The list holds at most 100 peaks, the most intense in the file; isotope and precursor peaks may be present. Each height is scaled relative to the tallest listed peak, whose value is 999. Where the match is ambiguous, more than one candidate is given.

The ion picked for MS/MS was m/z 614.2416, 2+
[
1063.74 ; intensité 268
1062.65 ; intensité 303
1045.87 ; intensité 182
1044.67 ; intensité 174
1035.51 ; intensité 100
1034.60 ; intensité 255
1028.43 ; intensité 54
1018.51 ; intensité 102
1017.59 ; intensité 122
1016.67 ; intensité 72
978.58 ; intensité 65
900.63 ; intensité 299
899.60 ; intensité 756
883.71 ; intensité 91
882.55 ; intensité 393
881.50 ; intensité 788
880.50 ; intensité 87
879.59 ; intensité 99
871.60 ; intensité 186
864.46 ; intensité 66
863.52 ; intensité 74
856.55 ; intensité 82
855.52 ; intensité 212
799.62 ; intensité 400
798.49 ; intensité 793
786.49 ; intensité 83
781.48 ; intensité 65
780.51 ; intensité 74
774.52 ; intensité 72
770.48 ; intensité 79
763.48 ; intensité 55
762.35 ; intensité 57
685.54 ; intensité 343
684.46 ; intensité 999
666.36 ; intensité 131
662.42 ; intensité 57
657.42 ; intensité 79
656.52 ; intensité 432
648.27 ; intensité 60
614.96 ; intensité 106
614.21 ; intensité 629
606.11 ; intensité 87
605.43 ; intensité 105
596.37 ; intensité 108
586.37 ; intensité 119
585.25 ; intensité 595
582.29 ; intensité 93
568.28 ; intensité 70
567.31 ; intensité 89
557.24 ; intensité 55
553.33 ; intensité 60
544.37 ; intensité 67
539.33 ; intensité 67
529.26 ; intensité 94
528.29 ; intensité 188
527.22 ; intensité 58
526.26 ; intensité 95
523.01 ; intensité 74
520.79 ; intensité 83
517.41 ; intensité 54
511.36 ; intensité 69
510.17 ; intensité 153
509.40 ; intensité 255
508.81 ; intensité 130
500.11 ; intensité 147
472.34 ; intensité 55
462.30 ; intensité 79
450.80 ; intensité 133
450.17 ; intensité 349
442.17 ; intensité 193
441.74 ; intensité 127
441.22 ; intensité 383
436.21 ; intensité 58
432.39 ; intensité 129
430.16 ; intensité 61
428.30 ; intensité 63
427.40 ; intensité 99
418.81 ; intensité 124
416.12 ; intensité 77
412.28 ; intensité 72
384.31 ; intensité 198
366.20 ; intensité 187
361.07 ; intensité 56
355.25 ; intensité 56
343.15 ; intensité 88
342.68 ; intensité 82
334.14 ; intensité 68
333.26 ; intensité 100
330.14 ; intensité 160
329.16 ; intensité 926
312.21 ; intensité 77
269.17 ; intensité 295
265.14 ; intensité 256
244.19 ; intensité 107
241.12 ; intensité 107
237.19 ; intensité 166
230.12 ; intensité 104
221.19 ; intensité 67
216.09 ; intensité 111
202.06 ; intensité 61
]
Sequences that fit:
- HMDGSGVNTYM[Oxidation], 0.99
PTMs: oxidation on M11
Molecular formula: C49H74N14O19S2
Intensity explained: 50%
Backbone bonds with an ion: 9 of 10
Specificity: one end was not made by the enzyme
Residues whose order the peaks leave open: H1-M2
Marked peaks: a2+ = 241.12 | b2+ = 269.17 | y2+ = 329.16 | b3-H2O+ = 366.20 | b3+ = 384.31 | y3-H2O+ = 412.28 | y3+ = 430.16 | b4+ = 441.22 | y4-H2O+ = 526.26 | b5+ = 528.29 | y4+ = 544.37 | b6-H2O+ = 567.31 | b6+ = 585.25 | b6+ iso1 = 586.37 | parent-H2O++ = 605.43 | b7-H2O+ = 666.36 | b7+ = 684.46 | b7+ iso1 = 685.54 | b8-H2O+ = 780.51 | b8+ = 798.49 | b8+ iso1 = 799.62 | b9-H2O+ = 881.50 | b9-H2O+ iso1 = 882.55 | b9+ = 899.60 | b9+ iso1 = 900.63 | b10+ = 1062.65

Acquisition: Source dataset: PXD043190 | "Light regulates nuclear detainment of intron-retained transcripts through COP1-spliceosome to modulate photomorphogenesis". The biological material was derived from Arabidopsis thaliana. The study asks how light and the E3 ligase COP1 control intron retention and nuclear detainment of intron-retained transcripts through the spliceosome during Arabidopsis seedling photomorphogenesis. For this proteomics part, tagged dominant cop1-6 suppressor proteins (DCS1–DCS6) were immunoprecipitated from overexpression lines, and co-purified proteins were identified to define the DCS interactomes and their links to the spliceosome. Conditions of this sample: genotype: DCS4 overexpression (Flag tag); treatment: immunoprecipitation bait DCS4 (Flag tag). Protease: trypsin. Run on Orbitrap Fusion, fragmented with HCD. Fragment masses are of low resolution, good to about 0.5 m/z.